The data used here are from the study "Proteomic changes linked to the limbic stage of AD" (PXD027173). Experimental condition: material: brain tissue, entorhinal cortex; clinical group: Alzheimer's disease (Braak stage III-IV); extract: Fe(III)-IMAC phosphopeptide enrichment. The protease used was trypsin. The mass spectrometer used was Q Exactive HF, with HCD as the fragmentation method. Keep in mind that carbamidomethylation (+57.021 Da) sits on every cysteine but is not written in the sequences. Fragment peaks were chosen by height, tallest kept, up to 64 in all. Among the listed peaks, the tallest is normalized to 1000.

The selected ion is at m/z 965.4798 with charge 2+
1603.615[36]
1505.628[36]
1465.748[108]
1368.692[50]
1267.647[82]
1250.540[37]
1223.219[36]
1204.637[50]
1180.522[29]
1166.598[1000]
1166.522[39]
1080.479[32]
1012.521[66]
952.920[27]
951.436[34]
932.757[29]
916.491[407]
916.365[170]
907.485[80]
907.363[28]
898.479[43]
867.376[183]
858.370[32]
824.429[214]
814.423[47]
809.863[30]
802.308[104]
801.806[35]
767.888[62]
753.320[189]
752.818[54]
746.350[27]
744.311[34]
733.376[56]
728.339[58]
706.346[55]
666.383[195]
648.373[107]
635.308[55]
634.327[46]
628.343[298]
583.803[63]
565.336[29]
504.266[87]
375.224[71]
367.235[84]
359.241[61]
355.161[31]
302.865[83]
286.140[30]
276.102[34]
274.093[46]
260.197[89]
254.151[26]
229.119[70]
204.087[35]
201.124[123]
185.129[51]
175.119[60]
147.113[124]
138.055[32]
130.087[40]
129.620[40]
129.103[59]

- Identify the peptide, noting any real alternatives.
  LAIS(ph)PTTPGPTWPGDALR, 0.99

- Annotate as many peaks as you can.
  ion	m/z
y1	175.119
y3	359.241
y6	628.343
y7	814.423
y9	1012.521
y11	1166.598
y11++	583.803
y12	1267.647
y12++	634.327
y13	1368.692
y14	1465.748
y14++	733.376
b2	185.129
y15-H3PO4++	767.888
y16-H3PO4++	824.429
b4-H3PO4	367.235
b6-H3PO4	565.336
b7-H3PO4	666.383
b7-H2O	746.350
b12-H3PO4	1204.637
precursor-H3PO4++	916.491

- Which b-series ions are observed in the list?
  b2.

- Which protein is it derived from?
  Neurochondrin (NCDN, Q9UBB6), residues 445 to 462.

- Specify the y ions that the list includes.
  y1, y3, y6, y7, y9, y11, y12, y13 and y14.